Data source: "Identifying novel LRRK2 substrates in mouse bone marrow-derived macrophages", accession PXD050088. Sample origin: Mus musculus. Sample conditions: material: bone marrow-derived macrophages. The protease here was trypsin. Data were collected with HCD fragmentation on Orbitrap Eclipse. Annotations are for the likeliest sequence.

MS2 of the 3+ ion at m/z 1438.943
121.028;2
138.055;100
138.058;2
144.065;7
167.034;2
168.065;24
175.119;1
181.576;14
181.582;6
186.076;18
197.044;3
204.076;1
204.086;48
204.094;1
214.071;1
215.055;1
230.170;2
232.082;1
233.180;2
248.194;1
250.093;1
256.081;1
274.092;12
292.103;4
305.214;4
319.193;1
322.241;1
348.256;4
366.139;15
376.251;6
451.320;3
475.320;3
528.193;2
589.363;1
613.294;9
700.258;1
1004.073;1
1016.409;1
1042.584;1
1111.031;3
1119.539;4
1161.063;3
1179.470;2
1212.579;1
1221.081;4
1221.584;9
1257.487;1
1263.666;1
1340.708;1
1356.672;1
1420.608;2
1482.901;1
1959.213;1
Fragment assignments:
138.055,HexNAc fragment oxonium
204.086,HexNAc oxonium
168.065,HexNAc-2H2O oxonium
186.076,HexNAc-H2O oxonium
366.139,HexHexNAc oxonium
274.092,NeuAc-H2O oxonium
613.294,y5+
1221.584,Y1++ isotope
144.065,HexNAc fragment oxonium
376.251,b1+
1221.081,Y1++
1119.539,Y0++
305.214,cleaved tag
292.103,NeuAc oxonium
348.256,a1+
475.320,b2+
1179.470,y9+
528.193,Hex2HexNAc oxonium
1420.608,y12+
175.119,y1+
1042.584,b8-NH3+
589.363,b3+
1016.409,y8+
Candidate peptides:
1) (tmtpro)-AVN(HexNAc4Hex6NeuAc1)QTGALYQC(cam)DYSTSR via the M+1 peak | 0.90
Mods: a TMTpro tag on the N-terminus, an N-glycan of composition HexNAc4Hex6NeuAc1 on N3 and carbamidomethylation on C11; Monoisotopic mass: 4312.8006 Da; Intensity explained: 81%; Cleavages seen: 8 of 16